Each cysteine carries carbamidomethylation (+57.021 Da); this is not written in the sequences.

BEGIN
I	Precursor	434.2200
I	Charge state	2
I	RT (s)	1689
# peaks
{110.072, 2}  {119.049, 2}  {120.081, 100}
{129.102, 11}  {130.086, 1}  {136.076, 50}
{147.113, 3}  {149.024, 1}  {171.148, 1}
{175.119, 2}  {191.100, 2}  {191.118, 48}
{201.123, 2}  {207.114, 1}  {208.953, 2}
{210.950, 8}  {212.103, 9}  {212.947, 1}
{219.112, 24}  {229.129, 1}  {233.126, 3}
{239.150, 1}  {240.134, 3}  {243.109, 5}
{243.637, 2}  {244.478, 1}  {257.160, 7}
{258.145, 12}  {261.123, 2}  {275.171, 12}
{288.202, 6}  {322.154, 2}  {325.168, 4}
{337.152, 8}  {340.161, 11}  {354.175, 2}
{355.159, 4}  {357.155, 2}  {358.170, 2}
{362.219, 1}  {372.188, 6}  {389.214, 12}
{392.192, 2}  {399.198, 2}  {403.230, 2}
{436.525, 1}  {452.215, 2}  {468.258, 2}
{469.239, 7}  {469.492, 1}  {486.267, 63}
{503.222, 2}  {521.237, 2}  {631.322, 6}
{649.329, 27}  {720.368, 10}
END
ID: FAYPNQK
Estimated probability: 0.99
PTMs: none
Chemical formula: C41H58N10O11
Theoretical neutral mass: 866.4287 Da
Explained intensity: 86%
Organism: Homo sapiens
Order not fixed by the main ion series: none
Labelled peaks: 120.081: immonium F, 129.102: y1-H2O, 130.086: y1-NH3, 136.076: immonium Y, 147.113: y1, 191.118: a2, 212.103: PN internal, 219.112: b2, 233.126: YP-CO internal, 243.109: NQ internal, 243.637: y4++, 257.160: y2-H2O, 258.145: y2-NH3, 261.123: YP internal, 275.171: y2, 325.168: y5++, 340.161: PNQ internal, 372.188: y3-NH3, 389.214: y3, 468.258: y4-H2O, 469.239: y4-NH3, 486.267: y4, 503.222: YPNQ internal, 649.329: y5, 720.368: y6

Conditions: The material is from Homo sapiens. Fragmentation was done with HCD.